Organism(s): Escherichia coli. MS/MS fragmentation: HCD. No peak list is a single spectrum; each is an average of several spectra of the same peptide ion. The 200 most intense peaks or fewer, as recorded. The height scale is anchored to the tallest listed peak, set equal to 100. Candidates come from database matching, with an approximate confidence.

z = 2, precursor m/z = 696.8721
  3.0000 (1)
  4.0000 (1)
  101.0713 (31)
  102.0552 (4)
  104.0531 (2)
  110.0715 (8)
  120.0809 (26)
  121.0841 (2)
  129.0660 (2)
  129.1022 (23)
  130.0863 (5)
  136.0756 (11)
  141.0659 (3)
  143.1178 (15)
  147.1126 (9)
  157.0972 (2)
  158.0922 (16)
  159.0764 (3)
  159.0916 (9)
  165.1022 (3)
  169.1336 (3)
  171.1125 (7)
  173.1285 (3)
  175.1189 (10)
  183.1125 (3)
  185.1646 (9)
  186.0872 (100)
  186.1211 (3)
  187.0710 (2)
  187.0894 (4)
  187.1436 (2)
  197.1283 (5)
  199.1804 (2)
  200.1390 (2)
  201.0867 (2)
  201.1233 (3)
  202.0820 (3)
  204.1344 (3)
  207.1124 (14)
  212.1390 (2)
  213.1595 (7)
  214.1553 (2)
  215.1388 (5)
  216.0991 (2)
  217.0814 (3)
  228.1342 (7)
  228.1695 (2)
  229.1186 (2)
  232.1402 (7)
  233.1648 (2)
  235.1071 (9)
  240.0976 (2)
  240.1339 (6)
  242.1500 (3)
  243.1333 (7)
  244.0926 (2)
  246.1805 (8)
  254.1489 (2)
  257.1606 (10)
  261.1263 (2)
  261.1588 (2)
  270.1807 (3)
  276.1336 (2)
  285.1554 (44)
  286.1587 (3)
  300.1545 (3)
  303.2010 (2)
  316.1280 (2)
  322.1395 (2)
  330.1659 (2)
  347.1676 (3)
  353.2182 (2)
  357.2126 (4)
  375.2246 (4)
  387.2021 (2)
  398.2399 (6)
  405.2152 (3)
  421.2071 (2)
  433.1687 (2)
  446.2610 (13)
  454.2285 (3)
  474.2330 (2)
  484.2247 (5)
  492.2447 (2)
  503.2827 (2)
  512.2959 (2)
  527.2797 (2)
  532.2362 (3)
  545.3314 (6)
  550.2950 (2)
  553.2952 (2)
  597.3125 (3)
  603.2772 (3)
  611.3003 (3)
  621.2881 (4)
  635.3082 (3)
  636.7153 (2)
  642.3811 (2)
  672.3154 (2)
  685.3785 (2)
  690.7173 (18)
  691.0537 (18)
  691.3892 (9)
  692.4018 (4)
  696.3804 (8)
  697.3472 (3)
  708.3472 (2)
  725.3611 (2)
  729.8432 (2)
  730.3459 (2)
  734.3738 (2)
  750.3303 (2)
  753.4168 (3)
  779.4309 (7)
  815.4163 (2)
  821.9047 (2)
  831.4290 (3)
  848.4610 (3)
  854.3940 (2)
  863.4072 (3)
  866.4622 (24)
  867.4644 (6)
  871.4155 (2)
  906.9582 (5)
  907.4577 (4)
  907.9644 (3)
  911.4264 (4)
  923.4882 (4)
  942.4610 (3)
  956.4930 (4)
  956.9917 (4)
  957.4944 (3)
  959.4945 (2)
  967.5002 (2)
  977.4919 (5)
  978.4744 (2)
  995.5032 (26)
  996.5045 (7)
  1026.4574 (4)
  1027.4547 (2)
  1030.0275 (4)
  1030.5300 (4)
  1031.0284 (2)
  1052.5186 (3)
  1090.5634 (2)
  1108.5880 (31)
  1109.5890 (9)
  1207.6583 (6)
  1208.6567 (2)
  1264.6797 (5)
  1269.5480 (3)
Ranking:
  (cam)-AGVLESSFVAEVK | 99%
Elemental formula: C62H101N15O21 | Source protein: Ketol-acid reductoisomerase (NADP(+)) (ilvC, P05793) | Position in protein: 203-215 | Species: Escherichia coli
What each peak is:
101.07: a1
102.06: imm E
120.08: imm F
121.08: imm F 13C
129.07: b1
129.10: y1-H2O
130.09: y1-NH3
143.12: int. VA-CO
147.11: y1
157.10: int. GV
158.09: a2
171.11: int. VA
185.16: int. VL-CO
186.09: b2
187.09: b2 13C
201.09: int. AE
201.12: int. EV-CO
207.11: int. SF-CO
213.16: int. VL
215.14: int. LE-CO
217.08: int. ES
228.17: y2-H2O
229.12: int. EV
235.11: int. SF
243.13: int. LE
246.18: y2
257.16: a3
270.18: int. GVL
285.16: b3
286.16: b3 13C
300.15: int. VAE
322.14: int. SSF
330.17: int. LES
357.21: y3-H2O
375.22: y3
398.24: b4
405.22: int. SFVA
421.21: int. SSFV
446.26: y4
527.28: b5
545.33: y5
692.40: y6
779.43: y7
866.46: y8
867.46: y8 13C
977.49: y9-H2O
978.47: y9-NH3
995.50: y9
996.50: y9 13C
1108.59: y10
1109.59: y10 13C
1207.66: y11
1208.66: y11 13C
1264.68: y12